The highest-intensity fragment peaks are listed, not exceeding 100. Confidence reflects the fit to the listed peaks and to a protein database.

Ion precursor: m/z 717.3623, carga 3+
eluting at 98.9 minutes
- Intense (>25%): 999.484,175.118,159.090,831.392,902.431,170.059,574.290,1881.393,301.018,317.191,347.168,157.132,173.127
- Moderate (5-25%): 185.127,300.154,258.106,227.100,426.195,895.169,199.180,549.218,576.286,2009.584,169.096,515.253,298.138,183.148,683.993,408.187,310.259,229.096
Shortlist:
* WGEGLPELLGVPAEQAADAAR [fairly confident]
PTMs: none
Molecular formula: C95H148N26O31
Precursor mass error: -7.1 ppm
Matched intensity: 49%
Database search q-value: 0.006
Protein match: histidine kinase (NITMOv2_3271, A0A0K2GFN3)
Position in protein: 822-842
Taxon: Nitrospira moscoviensis
Measured neutral mass: 2149.065 Da
Order not shown by the fragments: W1-V11, E14-Q15, A16-D18
Marked peaks:
159.090	imm W
175.118	y1+
258.106	int. AAD
298.138	int. PAE
300.154	int. EGL
317.191	y3+
426.195	int. PAEQ
574.290	y6+
831.392	y8+
902.431	y9+
999.484	y10+

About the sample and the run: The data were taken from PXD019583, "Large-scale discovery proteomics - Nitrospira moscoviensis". Material from Nitrospira moscoviensis was analysed. Conditions of this sample: run type: fraction series; strain: M-1; genome: NZ_CP011801.1; material: cells; medium: NOB mineral salts medium with nitrite; setting: membrane bioreactor, steady state; extract: soluble protein fraction, high pH reversed-phase fractionated; fraction: high pH fraction 6. Enzyme: trypsin. The instrument was Q Exactive.